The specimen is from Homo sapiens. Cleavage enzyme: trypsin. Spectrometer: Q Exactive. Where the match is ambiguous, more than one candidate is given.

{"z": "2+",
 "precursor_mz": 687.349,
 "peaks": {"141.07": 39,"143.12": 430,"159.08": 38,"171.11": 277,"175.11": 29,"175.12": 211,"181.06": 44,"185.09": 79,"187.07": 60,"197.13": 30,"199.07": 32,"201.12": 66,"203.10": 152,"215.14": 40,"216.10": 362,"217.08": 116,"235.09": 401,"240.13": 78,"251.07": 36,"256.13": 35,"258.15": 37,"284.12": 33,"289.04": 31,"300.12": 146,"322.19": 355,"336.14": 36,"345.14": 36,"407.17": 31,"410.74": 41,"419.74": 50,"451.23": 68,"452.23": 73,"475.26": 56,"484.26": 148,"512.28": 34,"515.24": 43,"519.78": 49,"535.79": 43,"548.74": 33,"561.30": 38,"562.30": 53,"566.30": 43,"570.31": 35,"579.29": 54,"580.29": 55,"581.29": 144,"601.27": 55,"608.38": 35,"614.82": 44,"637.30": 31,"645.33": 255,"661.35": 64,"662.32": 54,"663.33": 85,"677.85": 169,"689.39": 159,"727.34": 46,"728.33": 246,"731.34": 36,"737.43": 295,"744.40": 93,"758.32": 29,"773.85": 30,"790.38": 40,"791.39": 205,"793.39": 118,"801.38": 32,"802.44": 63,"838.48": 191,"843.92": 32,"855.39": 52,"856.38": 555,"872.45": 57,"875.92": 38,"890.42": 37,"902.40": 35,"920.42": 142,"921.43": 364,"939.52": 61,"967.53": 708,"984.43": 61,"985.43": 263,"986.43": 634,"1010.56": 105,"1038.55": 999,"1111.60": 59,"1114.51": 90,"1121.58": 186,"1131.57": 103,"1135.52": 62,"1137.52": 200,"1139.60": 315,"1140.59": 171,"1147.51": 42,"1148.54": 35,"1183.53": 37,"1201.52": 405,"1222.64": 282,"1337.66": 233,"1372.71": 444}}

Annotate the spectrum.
{"y2-H2O": 217.08, "y2": 235.09, "y3": 336.14, "y4": 407.17, "b8-H2O 2+": 410.74, "b8 2+": 419.74, "b9-H2O 2+": 475.26, "b9 2+": 484.26, "b10 2+": 519.78, "b11-H2O 2+": 561.30, "b11 2+": 570.31, "b6": 608.38, "b7": 737.43, "b8": 838.48, "a9": 939.52, "b9": 967.53, "a10": 1010.56, "b10": 1038.55, "b11-H2O": 1121.58, "b11": 1139.60, "y11": 1147.51, "b12-H2O": 1222.64}

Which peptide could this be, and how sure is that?
- LIRGPAETEATTD	99%

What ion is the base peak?
The peak at m/z 1038.55 is assigned to b10, which represents the first 10 residues (LIRGPAETEA), charge 1+.

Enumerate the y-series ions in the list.
y2, y3, y4 and y11.

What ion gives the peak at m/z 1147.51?
The ion y11 gives the peak at m/z 1147.51; it corresponds to the last 11 residues (RGPAETEATTD), charge 1+.

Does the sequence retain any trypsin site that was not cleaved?
Cleavage was missed after R3, for a total of 1.